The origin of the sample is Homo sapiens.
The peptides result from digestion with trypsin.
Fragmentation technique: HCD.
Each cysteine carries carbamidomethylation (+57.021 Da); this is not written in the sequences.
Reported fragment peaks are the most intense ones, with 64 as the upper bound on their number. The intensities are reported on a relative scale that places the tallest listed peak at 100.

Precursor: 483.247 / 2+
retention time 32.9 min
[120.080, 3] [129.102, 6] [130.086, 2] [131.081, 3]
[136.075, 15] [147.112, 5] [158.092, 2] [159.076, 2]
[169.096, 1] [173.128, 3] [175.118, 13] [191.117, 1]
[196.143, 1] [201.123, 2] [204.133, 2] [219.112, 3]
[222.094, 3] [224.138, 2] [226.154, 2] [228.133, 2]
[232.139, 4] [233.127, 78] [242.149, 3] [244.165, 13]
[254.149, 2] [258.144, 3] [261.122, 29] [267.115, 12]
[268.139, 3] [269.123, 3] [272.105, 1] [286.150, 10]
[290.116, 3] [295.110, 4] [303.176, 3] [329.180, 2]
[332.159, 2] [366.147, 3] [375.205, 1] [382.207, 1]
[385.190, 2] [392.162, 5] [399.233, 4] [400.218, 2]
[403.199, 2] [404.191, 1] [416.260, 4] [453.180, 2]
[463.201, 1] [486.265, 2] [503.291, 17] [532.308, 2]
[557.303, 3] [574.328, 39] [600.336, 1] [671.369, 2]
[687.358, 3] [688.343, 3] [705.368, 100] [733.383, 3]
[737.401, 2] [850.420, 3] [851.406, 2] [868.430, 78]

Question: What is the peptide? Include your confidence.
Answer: PYMASLQR (0.99)

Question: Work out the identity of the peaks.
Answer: y1 +R 175.118, y2 +Q 303.176, y3 +L 416.260, y4 +S 503.291, y5 +A 574.328, y6 +M 705.368, y7 +Y 868.430, b2 +PY 261.122, b3 +M 392.162, b4 +A 463.201, y1-NH3 158.092, y2-NH3 286.150, y3-NH3 399.233, y4-NH3 486.265, y5-NH3 557.303, y6-H2O 687.358, y6-NH3 688.343, y7-H2O 850.420, y7-NH3 851.406, a2 233.127, int AS-CO 131.081, int AS 159.076, int SL-CO 173.128, int SL 201.123, int LQ 242.149, int YM-CO 267.115, int MAS-H2O 272.105, int MAS 290.116, int YM 295.110, int SLQ 329.180, int YMA 366.147, int ASLQ 400.218, int MASL 403.199, int YMAS 453.180, immonium Y 136.075

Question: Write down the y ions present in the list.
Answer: y1, y2, y3, y4, y5, y6 and y7.

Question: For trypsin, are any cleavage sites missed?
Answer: Zero missed sites.

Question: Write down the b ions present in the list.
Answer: b2, b3 and b4.